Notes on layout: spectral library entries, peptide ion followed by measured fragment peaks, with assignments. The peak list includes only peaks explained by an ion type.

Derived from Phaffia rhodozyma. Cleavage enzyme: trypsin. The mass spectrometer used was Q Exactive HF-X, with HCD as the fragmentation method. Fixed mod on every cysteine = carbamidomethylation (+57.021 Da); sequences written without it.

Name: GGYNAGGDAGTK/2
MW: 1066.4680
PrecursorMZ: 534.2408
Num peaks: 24
129.102 111 y1-18
136.076 999 immonium Y
147.113 64 y1
158.092 45 internal NA-28
186.087 40 internal NA
248.161 52 y2
250.119 28 a3
278.113 216 b3
300.131 26 internal NAGG
305.182 105 y3
375.130 74 b4-17
376.219 220 y4
392.157 28 b4
435.198 27 a5
446.165 47 b5-17
463.193 67 b5
491.246 32 y5
548.267 126 y6
587.276 36 y7-18
605.289 628 y7
658.312 26 y8-18
676.326 362 y8
773.341 155 y9-17
790.369 252 y9
Est. probability: 0.99